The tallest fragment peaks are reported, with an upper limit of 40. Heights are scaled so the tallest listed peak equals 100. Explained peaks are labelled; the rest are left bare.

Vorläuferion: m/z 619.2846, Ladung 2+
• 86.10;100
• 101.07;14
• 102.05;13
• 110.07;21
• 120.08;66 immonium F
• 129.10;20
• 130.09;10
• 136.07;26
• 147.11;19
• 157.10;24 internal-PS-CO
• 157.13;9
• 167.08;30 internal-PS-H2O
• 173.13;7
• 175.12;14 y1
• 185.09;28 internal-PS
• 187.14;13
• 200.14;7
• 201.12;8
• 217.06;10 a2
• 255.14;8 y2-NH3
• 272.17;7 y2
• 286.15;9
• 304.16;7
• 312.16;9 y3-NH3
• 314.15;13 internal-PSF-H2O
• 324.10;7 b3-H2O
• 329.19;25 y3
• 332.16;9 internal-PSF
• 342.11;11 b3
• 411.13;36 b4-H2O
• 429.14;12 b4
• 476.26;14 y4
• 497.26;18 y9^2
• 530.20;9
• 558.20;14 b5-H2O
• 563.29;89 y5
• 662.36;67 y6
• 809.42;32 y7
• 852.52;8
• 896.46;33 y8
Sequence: C[Pyro-carbamidomethyl]TPSFVSFGPR (75%)

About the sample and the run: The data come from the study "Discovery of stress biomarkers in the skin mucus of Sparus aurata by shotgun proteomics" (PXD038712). Sampled organism(s): Sparus aurata. The sample: material: skin mucus; treatment: hypoxia. Proteolysis was carried out with trypsin. Tandem mass spectra were obtained on Q Exactive.